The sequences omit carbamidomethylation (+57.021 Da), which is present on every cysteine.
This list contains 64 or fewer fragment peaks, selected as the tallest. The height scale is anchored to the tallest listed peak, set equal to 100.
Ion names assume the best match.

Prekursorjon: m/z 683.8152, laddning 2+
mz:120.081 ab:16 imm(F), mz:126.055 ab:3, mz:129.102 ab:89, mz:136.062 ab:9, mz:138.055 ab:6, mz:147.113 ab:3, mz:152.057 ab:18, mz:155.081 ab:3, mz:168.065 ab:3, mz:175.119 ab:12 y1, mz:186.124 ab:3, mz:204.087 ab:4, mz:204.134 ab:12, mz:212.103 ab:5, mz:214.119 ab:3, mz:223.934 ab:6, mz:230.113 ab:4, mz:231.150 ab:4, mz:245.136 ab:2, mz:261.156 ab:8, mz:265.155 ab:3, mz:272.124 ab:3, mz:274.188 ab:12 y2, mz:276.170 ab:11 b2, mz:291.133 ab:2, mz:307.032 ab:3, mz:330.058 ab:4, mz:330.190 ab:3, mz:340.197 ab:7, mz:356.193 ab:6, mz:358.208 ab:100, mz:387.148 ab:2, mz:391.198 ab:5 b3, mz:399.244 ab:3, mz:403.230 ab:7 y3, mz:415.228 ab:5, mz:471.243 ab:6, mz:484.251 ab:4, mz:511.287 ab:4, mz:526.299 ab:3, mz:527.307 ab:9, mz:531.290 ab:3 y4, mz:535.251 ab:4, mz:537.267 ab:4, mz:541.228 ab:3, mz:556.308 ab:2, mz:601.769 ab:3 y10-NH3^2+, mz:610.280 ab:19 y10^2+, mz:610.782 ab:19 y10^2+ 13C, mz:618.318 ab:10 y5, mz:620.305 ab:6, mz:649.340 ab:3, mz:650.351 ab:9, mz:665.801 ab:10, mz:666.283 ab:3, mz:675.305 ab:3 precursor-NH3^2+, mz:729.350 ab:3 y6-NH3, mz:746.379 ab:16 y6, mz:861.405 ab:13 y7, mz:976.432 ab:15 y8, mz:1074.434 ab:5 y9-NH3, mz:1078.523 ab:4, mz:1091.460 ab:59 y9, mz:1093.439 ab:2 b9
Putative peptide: FKDDDQSQEVR
Confidence in the match: 99%
Mods: none | Monoisotopic mass: 1365.6161 Da | Mass error: -0.2 ppm | Matched intensity: 37% | Backbone bonds with an ion: 10 of 10 | Observed mass: 1365.616 Da

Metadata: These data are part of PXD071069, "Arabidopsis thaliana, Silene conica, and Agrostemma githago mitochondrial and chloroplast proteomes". The study asks how loss of mitochondrial tRNA and ribosomal protein genes has reshaped the mitochondrial translation machinery, by comparing proteomes of purified mitochondria, purified chloroplasts and total leaf tissue across flowering plants with different mitochondrial gene content. Two biological replicates were taken per species and sample type. This subset holds the Arabidopsis thaliana purified chloroplast replicates. Proteolysis: trypsin. Instrument: Q Exactive HF (fragmentation by HCD).